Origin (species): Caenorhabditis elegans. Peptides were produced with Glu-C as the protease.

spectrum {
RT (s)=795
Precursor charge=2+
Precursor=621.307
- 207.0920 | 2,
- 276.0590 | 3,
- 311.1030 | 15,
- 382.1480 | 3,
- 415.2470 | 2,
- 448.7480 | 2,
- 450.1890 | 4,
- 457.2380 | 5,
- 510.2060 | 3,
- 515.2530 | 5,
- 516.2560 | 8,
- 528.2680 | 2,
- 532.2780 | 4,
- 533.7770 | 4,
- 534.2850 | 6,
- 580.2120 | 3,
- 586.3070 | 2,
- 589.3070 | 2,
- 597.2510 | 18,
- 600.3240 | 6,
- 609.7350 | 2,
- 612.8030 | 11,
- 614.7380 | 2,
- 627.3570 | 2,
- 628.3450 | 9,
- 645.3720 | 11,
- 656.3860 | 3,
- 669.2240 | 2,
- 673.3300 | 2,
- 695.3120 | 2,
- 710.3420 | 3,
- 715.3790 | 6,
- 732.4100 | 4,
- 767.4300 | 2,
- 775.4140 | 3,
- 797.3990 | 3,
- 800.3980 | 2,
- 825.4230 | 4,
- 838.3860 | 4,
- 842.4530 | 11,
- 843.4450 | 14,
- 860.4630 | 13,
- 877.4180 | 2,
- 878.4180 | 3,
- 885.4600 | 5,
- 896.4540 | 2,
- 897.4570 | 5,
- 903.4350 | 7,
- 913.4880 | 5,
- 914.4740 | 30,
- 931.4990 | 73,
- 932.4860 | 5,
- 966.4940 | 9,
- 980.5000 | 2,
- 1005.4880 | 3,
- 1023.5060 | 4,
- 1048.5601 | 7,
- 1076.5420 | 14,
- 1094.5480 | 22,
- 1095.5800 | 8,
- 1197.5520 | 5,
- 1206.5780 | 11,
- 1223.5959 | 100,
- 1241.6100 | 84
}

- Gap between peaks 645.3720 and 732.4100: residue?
  A difference of 87.0380 is observed; it matches serine (S), residue mass 87.0320.

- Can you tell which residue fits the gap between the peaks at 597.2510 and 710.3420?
  Here the gap is 113.0910, a match for leucine or isoleucine (L/I) with its residue mass of 113.0841.

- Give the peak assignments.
  457.2380 (int(QISQ)); 515.2530 (b4-17); 532.2780 (b4); 597.2510 (y5); 612.8030 (prec-17^2+); 627.3570 (b5-18); 628.3450 (b5-17); 645.3720 (b5); 710.3420 (y6); 715.3790 (b6-17); 732.4100 (b6); 838.3860 (y7); 842.4530 (b7-18); 843.4450 (b7-17); 860.4630 (b7); 913.4880 (b8-18); 914.4740 (b8-17); 931.4990 (b8); 966.4940 (y8); 1076.5420 (b9-18); 1094.5480 (b9); 1241.6100 (prec)

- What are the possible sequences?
  QFKQISQAYE
How sure: 99%

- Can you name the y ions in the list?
  y5, y6, y7 and y8.

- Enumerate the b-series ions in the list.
  b4, b5, b6, b7, b8 and b9.